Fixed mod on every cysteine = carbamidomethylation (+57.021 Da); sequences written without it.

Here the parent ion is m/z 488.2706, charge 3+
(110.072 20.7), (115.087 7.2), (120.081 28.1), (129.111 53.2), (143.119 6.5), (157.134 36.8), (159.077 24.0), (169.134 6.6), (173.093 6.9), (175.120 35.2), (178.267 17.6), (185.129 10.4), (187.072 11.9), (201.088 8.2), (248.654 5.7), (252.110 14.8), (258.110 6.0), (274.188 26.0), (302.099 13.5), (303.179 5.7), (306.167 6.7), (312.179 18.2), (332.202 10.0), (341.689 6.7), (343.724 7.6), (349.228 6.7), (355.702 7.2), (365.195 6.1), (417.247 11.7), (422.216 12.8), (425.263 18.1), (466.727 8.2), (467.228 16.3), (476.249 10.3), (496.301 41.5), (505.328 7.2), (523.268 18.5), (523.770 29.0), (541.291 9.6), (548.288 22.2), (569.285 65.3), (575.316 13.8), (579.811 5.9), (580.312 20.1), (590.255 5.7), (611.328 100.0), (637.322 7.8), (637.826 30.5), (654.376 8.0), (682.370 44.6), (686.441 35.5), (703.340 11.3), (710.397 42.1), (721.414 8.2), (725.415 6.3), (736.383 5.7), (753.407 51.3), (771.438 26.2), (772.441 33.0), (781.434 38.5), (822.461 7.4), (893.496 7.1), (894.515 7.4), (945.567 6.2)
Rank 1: HNIGFLAVDAIHR, confident
Mods: none; Monoisotopic mass: 1461.7841 Da; Bond coverage: 11 of 12; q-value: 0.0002; Protein: Peptidyl-tRNA hydrolase (pth, Q2K5U1); Protein's organism: Rhizobium etli; Neutral mass: 1461.790 Da; Order taken from the database: H1-N2
Labelled peaks:
(110.072 20.7) <immonium H>, (115.087 7.2) <unknown>, (120.081 28.1) <immonium F>, (129.111 53.2) <unknown>, (143.119 6.5) <unknown>, (157.134 36.8) <int. LA-CO>, (159.077 24.0) <int. DA-CO>, (169.134 6.6) <unknown>, (173.093 6.9) <unknown>, (175.120 35.2) <y1>, (178.267 17.6) <unknown>, (185.129 10.4) <int. LA>, (187.072 11.9) <int. DA>, (201.088 8.2) <unknown>, (248.654 5.7) <y4++>, (252.110 14.8) <b2>, (258.110 6.0) <unknown>, (274.188 26.0) <unknown>, (302.099 13.5) <unknown>, (303.179 5.7) <unknown>, (306.167 6.7) <y5++>, (312.179 18.2) <y2>, (332.202 10.0) <unknown>, (341.689 6.7) <b6++>, (343.724 7.6) <unknown>, (349.228 6.7) <unknown>, (355.702 7.2) <y6++>, (365.195 6.1) <b3>, (417.247 11.7) <unknown>, (422.216 12.8) <b4>, (425.263 18.1) <y3>, (466.727 8.2) <unknown>, (467.228 16.3) <unknown>, (476.249 10.3) <unknown>, (496.301 41.5) <y4>, (505.328 7.2) <unknown>, (523.268 18.5) <unknown>, (523.770 29.0) <unknown>, (541.291 9.6) <y10-NH3++>, (548.288 22.2) <unknown>, (569.285 65.3) <b5>, (575.316 13.8) <unknown>, (579.811 5.9) <unknown>, (580.312 20.1) <unknown>, (590.255 5.7) <unknown>, (611.328 100.0) <y5>, (637.322 7.8) <unknown>, (637.826 30.5) <unknown>, (654.376 8.0) <a6>, (682.370 44.6) <b6>, (686.441 35.5) <unknown>, (703.340 11.3) <unknown>, (710.397 42.1) <y6>, (721.414 8.2) <unknown>, (725.415 6.3) <a7>, (736.383 5.7) <b7-NH3>, (753.407 51.3) <b7>, (771.438 26.2) <unknown>, (772.441 33.0) <unknown>, (781.434 38.5) <y7>, (822.461 7.4) <unknown>, (893.496 7.1) <unknown>, (894.515 7.4) <y8>, (945.567 6.2) <unknown>

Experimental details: Origin (species): Rhizobium etli CFN 42. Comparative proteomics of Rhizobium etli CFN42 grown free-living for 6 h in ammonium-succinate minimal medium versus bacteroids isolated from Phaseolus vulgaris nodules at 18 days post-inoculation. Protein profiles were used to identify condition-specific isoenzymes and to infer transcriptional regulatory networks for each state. Experimental condition: strain: CFN42; material: bacteroids from root nodules; setting: symbiosis with Phaseolus vulgaris; time: 18 days post-inoculation. Peptides were produced with trypsin as the protease. Precursors were fragmented using HCD; instrument: LTQ.